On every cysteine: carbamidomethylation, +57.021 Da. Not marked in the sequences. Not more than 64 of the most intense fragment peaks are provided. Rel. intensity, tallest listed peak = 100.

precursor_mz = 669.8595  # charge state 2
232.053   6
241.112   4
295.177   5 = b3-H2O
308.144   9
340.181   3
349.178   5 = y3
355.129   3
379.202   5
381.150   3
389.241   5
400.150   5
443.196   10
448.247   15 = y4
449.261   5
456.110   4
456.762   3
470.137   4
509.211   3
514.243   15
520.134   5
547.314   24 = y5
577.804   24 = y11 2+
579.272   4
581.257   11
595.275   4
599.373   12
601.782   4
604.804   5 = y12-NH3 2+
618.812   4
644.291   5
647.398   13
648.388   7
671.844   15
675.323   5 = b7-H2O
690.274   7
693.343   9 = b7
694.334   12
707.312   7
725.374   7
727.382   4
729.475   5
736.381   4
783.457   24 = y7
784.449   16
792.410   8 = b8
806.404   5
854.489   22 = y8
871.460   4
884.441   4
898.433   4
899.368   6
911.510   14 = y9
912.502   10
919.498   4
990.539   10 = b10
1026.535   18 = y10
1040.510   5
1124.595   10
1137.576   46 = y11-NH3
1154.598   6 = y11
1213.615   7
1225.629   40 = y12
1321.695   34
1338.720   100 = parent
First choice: LAQDGAHVVVSSR
Probability: 0.99
Formula: C56H95N19O19
Calculated monoisotopic mass: 1337.7052 Da
Matched intensity: 54%
Backbone bonds with an ion: 10 of 12
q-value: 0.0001

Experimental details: The sample was taken from Homo sapiens. Proteolysis was carried out with trypsin. MS instrument: timsTOF Pro. The software merged each recognised isotope cluster into one peak at charge 1.